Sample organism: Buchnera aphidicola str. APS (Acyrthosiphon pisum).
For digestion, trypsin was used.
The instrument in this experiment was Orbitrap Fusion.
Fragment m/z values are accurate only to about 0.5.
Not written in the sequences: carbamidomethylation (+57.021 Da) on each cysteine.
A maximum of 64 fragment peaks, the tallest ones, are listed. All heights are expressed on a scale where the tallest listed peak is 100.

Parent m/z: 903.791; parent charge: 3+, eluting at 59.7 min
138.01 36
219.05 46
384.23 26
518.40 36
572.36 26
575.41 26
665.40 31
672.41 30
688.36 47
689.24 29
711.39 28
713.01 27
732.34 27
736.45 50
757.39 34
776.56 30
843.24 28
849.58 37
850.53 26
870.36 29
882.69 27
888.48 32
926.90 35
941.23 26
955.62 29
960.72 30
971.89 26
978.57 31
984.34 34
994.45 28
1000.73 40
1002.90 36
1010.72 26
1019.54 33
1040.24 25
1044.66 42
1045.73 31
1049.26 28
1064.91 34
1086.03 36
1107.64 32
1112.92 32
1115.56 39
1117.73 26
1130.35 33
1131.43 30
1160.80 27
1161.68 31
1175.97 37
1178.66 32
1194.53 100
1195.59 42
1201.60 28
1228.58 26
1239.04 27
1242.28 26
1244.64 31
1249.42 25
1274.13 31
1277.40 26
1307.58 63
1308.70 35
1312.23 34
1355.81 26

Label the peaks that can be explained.
518.40 = y4 | 665.40 = y5 +M(+15.99) | 736.45 = y6 +A | 849.58 = y7 +L | 978.57 = y8 +E | 1107.64 = y9 +E | 1194.53 = y10 +S | 1307.58 = y11 +I | 219.05 = b2 +AM(+15.99) | 575.41 = b5 +LQD | 688.36 = b6 +I | 888.48 = b8 +SI | 757.39 = b7-H2O | 870.36 = b8-H2O | 850.53 = y7 isotope | 1195.59 = y10 isotope | 1308.70 = y11 isotope

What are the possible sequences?
AM(+15.99)LQDISILTGGSVISEELAM(+15.99)ELEK
Chance of being right: 99%

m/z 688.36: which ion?
m/z 688.36 represents b6, namely the first 6 residues (AMLQDI), charge 1+.

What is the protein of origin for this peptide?
Chaperonin GroEL (groEL, P25750), residues 287 to 311.

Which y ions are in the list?
y4, y5, y6, y7, y8, y9, y10 and y11.

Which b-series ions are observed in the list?
b2, b5, b6 and b8.